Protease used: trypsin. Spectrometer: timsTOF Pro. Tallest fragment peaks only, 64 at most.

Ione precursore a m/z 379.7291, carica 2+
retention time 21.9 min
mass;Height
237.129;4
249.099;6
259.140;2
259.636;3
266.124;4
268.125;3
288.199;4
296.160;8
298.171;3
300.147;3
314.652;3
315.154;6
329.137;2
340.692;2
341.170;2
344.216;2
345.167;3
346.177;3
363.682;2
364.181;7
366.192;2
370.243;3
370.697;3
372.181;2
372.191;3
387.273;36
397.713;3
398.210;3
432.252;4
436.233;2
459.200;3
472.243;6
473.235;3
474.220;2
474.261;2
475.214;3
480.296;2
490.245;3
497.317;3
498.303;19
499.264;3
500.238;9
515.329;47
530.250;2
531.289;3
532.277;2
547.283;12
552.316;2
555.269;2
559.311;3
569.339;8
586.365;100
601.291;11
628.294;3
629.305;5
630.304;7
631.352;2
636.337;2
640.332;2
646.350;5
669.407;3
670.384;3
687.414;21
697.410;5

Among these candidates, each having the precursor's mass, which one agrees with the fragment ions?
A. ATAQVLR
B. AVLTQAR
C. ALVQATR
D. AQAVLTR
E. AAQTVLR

ATAQVLR (A). The b and y ion matches total 7 for A, 2 for B, 2 for C, 2 for D and 5 for E.

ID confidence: almost certain
Annotation:
288.20: y2 +LR
387.27: y3 +V
515.33: y4 +Q
586.37: y5 +A
687.41: y6 +T
344.22: y6^2
372.19: b4
370.24: y3-NH3
497.32: y4-H2O
498.30: y4-NH3
569.34: y5-NH3
669.41: y6-H2O
670.38: y6-NH3